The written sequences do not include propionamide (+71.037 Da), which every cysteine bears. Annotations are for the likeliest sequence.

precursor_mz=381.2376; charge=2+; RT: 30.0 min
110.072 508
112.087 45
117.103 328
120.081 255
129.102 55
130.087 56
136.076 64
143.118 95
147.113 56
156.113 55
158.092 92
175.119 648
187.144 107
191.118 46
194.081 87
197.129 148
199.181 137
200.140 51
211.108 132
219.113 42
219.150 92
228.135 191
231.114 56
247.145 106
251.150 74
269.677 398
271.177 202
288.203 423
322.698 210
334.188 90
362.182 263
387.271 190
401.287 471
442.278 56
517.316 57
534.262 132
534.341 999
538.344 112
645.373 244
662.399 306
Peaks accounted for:
534.341,y4
175.119,y1
288.203,y2
120.081,F immonium
271.177,y2-NH3
228.135,b3
387.271,y3
247.145,internal FV
143.118,a2
158.092,y1-NH3
219.150,internal FV-CO
517.316,y4-NH3
200.140,a3
112.087,R-NH3 immonium
Peptide candidates:
- GLGFVLR	0.75
- AVGVFIR	0.20
Neutral mass: 760.461 Da

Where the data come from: Proteins were subjected to digestion with trypsin. MS instrument: Q Exactive.